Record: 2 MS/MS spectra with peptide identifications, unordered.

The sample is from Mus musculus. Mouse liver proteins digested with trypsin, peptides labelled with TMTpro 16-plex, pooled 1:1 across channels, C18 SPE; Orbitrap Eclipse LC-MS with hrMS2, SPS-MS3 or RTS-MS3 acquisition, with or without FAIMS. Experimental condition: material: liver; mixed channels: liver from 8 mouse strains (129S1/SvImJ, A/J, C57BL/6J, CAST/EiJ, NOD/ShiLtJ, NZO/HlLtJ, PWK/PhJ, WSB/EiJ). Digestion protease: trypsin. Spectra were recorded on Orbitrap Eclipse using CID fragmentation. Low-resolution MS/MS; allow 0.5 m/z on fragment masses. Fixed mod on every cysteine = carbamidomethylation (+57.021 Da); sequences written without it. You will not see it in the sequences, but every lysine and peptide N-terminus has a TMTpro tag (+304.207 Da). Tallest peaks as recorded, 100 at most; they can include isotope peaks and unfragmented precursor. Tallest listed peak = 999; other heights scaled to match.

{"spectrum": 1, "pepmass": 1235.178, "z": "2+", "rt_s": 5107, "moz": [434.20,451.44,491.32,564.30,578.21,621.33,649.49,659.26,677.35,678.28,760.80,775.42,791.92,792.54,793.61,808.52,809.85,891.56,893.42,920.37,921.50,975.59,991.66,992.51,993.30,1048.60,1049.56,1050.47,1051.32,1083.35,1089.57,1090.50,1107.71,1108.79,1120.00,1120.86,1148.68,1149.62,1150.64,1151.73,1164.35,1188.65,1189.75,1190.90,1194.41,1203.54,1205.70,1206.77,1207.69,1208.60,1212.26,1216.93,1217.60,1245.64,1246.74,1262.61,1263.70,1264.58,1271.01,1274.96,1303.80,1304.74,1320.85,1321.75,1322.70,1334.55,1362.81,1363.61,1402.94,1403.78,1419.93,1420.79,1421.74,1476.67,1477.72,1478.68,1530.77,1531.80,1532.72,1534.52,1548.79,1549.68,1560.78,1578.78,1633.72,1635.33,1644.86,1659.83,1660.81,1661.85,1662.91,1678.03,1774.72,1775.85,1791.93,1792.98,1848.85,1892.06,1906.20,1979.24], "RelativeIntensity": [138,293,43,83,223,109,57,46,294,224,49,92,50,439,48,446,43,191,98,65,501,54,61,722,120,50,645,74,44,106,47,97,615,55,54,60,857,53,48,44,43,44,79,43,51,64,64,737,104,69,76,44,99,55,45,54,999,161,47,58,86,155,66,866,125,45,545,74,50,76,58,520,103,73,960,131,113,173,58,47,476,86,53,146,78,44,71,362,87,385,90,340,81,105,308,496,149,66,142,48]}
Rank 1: EGSVMLQVDVDTVNGGLK
How sure: 99%
Modified residues: only the fixed ones
Bond coverage: 17 of 17
Assignments: 1263.70 = b9 | 1477.72 = b11 | 1321.75 = y10 | 1148.68 = b8 | 1206.77 = y9 | 992.51 = y7 | 1049.56 = b7 | 1107.71 = y8 | 1362.81 = b10 | 1420.79 = y11 | 921.50 = b6 | 1792.98 = y14 | 1548.79 = y12 | 808.52 = b5 | 792.54 = y5 | 1661.85 = y13 | 1659.83 = b13-H2O | 1678.03 = b13 | 1791.93 = b14 | 677.35 = b4 | 451.44 = y1 | 578.21 = b3 | 891.56 = y6 | 1531.80 = y12-NH3 | 1264.58 = b9 iso1 | 1304.74 = y10-NH3 | 1848.85 = b15 | 1578.78 = b12 | 434.20 = b1 | 1478.68 = b11 iso1 | 1322.70 = y10 iso1 | 1530.77 = y12-H2O | 621.33 = y3 | 1207.69 = y9 iso1 | 1421.74 = y11 iso1 | 893.42 = a6 | 775.42 = y5-NH3 or y12++ | 1662.91 = y13 iso1 | 1303.80 = y10-H2O | 1549.68 = y12 iso1 | 564.30 = y2 | 1189.75 = y9-NH3 | 1403.78 = y11-NH3 | 1050.47 = b7 iso1 | 1644.86 = y13-NH3 | 1892.06 = y15 | 1532.72 = y12-NH3 iso1 | 649.49 = a4 | 1245.64 = b9-H2O | 1108.79 = y8 iso1 | 975.59 = y7-NH3 | 1560.78 = b12-H2O | 1149.62 = b8 iso1 | 1402.94 = y11-H2O | 793.61 = y5 iso1 | 1089.57 = y8-H2O | 659.26 = b4-H2O | 1188.65 = y9-H2O | 1190.90 = y9-NH3 iso1 | 491.32 = b2

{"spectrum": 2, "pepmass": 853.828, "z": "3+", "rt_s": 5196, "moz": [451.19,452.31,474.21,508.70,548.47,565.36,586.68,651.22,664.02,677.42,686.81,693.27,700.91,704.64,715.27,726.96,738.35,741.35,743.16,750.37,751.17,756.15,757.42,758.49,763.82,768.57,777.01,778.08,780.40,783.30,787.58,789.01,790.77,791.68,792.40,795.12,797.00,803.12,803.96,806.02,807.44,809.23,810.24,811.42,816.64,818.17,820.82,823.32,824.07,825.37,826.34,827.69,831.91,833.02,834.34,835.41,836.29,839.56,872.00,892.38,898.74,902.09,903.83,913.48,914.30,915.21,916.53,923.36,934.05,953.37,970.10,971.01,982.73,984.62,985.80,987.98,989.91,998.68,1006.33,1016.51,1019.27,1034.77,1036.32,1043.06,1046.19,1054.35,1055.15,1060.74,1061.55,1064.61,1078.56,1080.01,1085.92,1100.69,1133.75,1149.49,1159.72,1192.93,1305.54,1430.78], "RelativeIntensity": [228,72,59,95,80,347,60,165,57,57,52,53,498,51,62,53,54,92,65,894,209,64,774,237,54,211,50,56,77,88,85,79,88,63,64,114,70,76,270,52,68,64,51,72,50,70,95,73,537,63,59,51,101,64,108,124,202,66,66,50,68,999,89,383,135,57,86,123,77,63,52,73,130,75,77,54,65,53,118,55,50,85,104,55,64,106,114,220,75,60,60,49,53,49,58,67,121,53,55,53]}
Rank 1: DQLLELIGDVVFGVPSVIVSR
How sure: 90%
Modified residues: only the fixed ones
Bond coverage: 8 of 20
Assignments: 902.09 = b14++ | 750.37 = b11++ | 757.42 = y7 | 824.07 = b12++ | 700.91 = b10++ | 913.48 = y9 | 565.36 = b7++ | 758.49 = y7 iso1 | 1060.74 = y10 | 914.30 = y9 iso1 | 1159.72 = y11 | 741.35 = b11-H2O++ | 1034.77 = b17-H2O++ | 548.47 = b2 | 1061.55 = y10 iso1 | 474.21 = y4 | 1016.51 = b6 | 1430.78 = y14